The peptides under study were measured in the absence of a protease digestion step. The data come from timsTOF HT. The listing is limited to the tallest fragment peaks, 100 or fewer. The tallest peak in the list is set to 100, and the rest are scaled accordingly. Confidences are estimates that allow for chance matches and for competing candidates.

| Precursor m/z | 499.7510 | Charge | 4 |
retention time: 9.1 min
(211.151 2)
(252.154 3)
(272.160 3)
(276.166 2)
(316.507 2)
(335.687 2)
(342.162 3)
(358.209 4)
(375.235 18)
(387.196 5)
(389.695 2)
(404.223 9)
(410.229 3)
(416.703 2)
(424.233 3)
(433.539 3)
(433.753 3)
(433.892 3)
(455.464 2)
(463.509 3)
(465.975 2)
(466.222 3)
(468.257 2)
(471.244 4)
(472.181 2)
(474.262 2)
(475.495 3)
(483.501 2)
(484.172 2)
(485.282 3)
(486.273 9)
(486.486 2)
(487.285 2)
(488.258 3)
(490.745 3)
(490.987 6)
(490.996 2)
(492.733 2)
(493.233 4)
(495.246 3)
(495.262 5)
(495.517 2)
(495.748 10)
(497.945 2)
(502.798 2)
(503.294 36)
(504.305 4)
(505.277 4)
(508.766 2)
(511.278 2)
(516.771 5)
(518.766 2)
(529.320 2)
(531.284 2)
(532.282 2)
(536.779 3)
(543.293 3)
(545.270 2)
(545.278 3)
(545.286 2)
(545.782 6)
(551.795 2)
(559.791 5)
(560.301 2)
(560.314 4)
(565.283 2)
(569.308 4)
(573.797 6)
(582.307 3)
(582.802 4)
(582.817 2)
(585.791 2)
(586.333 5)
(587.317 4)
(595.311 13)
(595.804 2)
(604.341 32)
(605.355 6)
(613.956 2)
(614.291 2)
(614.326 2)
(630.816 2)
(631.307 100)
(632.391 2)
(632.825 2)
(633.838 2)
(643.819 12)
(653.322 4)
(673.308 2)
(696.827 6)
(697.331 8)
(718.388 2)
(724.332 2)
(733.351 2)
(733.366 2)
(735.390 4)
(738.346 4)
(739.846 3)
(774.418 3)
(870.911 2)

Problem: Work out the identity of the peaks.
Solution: 252.15: y4²⁺, 358.21: y3-NH3, 375.24: y3, 416.70: y7-H2O²⁺, 424.23: b7²⁺, 485.28: y4-H2O, 486.27: y4-NH3, 488.26: b8²⁺, 495.25: prec-H2O⁴⁺, 503.29: y4, 511.28: b4-NH3, 516.77: b9²⁺, 545.28: b10²⁺, 565.28: b11-NH3²⁺, 573.80: b11²⁺, 586.33: y5-H2O, 587.32: y5-NH3, 604.34: y5, 631.31: b12²⁺, 696.83: b13²⁺, 697.33: b13²⁺ 13C, 735.39: y6, 738.35: b14-H2O²⁺

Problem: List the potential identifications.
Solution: SQRRVYGQGGGDMTQTRV
Certainty: 99%
Also possible: -

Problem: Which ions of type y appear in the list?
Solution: y3, y4, y5 and y6.